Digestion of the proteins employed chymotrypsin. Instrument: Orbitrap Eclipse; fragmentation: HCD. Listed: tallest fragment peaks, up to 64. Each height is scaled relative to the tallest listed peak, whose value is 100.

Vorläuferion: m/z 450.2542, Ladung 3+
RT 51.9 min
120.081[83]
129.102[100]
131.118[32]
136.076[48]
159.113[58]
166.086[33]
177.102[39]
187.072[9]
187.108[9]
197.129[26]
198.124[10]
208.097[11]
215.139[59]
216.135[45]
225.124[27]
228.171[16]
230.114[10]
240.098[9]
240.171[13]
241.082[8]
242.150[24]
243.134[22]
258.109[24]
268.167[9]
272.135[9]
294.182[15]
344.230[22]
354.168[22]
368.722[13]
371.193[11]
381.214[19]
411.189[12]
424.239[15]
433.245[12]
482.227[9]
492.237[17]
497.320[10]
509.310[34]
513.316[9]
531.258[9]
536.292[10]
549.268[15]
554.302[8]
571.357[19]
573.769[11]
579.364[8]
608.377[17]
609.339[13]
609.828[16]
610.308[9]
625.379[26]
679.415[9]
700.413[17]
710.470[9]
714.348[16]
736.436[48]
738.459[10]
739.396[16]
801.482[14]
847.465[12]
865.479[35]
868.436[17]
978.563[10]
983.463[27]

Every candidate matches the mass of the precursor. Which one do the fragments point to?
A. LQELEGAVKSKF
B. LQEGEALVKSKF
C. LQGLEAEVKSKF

Candidate A. Matching b and y ions: 14 for A, 9 for B and 7 for C.

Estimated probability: 99%
Peak annotations: 120.081 is imm(F), 166.086 is y1, 225.124 is b2-NH3, 240.098 is internal EGA-H2O, 242.150 is b2, 258.109 is internal EGA, 294.182 is y2, 344.230 is internal KSK, 354.168 is b3-NH3, 368.722 is y7²⁺, 371.193 is b3, 381.214 is y3, 424.239 is y8-H2O²⁺, 433.245 is y8²⁺, 509.310 is y4, 554.302 is y10²⁺, 608.377 is y5, 609.828 is y11-NH3²⁺, 679.415 is y6, 736.436 is y7, 847.465 is y8-H2O, 865.479 is y8, 978.563 is y9